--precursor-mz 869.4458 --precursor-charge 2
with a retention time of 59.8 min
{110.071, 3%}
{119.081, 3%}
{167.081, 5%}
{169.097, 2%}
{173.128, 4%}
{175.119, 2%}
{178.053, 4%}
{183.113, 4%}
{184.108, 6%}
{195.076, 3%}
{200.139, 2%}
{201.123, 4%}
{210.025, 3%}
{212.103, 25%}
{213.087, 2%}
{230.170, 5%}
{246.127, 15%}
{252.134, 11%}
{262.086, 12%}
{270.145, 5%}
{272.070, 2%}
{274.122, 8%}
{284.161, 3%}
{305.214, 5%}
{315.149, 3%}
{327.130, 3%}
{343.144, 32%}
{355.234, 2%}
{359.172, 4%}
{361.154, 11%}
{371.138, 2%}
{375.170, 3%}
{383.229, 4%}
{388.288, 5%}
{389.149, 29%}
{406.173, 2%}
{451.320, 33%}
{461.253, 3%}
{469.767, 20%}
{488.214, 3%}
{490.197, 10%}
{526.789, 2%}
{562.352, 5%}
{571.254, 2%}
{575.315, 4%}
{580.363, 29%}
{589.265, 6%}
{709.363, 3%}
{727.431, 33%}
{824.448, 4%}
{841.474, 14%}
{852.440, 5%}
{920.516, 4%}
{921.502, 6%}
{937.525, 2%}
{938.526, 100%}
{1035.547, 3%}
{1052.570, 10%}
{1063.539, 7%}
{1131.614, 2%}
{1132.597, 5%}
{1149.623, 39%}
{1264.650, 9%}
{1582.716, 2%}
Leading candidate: VTC(+57.02)IDPNPNFEK(+304.21) (confident)
PTMs: carbamidomethylation on C3 and a TMTpro tag on K12 | Formula: C70[13C]7H121N17[15N]2O24S | Backbone bonds with an ion: 10 of 11 | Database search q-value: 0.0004 | Observed mass: 1736.877 Da | Order not shown by the fragments: V1-T2
Identified fragments: y5 at 938.526 | y7 at 1149.623 | y3 at 727.431 | y1 at 451.320 | b3-H2O at 343.144 | y2 at 580.363 | C(+57.02)ID internal at 389.149 | PN internal at 212.103 | C(+57.02)I-CO internal at 246.127 | y4 at 841.474 | TC(+57.02) internal at 262.086 | b3 at 361.154 | TC(+57.02)ID internal at 490.197 | y6 at 1052.570 | y8 at 1264.650 | C(+57.02)I internal at 274.122 | b5 at 589.265 | y5-NH3 at 921.502 | PN-CO internal at 184.108 | y7-NH3 at 1132.597 | y2-H2O at 562.352 | cleaved tag at 305.214 | PNF internal at 359.172 | b2 at 201.123 | b2-H2O at 183.113 | y7(2+) at 575.315 | y5-H2O at 920.516 | a2 at 173.128 | y4-NH3 at 824.448 | DPN internal at 327.130 | y6-NH3 at 1035.547 | PNFE internal at 488.214 | TC(+57.02)I internal at 375.170 | b5-H2O at 571.254 | DP internal at 213.087 | y7-H2O at 1131.614 | y6(2+) at 526.789

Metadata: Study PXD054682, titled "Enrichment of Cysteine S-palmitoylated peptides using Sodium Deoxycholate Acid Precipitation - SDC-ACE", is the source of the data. Species listed for the study: Acyrthosiphon pisum and Mus musculus. Conditions of this sample: material: tissue membrane protein fraction (pooled TMT mix of six tissues); tmt channels: kidney, heart, brain, liver, brown adipose tissue, white adipose tissue (2 replicates each), tissue mixture; extract: SDC-ACE enriched de-palmitoylated peptides; method: TMTpro labelling, high pH RP fractionation, Orbitrap Exploris 480, HCD; fraction: high pH fraction 05. Peptides were generated by digestion with trypsin. MS/MS fragmentation: HCD.